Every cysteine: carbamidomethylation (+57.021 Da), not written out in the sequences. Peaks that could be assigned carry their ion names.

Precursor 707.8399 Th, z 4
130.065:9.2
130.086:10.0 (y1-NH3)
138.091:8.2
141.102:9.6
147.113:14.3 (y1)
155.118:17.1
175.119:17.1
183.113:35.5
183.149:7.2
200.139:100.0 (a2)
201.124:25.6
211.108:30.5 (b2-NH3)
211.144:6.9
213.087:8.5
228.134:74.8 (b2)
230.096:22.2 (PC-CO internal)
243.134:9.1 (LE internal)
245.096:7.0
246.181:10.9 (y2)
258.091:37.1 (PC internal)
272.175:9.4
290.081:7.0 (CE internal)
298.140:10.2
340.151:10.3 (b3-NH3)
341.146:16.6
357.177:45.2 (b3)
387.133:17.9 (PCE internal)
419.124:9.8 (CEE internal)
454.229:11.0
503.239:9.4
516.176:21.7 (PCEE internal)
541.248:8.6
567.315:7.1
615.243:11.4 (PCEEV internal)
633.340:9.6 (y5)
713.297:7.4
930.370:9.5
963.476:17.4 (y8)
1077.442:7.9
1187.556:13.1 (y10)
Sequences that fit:
  NLEVPCEEVSQKLDSHGCIMQQVK (prob. 90%)
PTMs: only the fixed ones | Molecular formula: C117H194N34O41S3 | From protein: Alpha-2-macroglobulin (A2M, F6QAD8) | Residues: 282-305 | Taxon: Equus caballus | Measured neutral mass: 2827.330 Da | Order not shown by the fragments: N1-L2, V4-D14, S15-H16, G17-I19, M20-Q22
Probably co-isolated: LPDQLPM(ox)TEFSEGDNHDR (3+), giving 175.12 is y1 | 211.14 is b2 | 454.23 is b4 | 541.25 is y4 | 567.32 is b5 | 713.30 is y6

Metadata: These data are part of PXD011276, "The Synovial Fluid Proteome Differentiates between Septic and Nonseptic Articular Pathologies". Species: Equus caballus. Conditions of this sample: material: synovial fluid; health: osteochondrosis; extract: ProteoMiner low-abundance protein enrichment, on-bead tryptic digest. Peptides were generated by digestion with trypsin. MS/MS acquired on Q Exactive.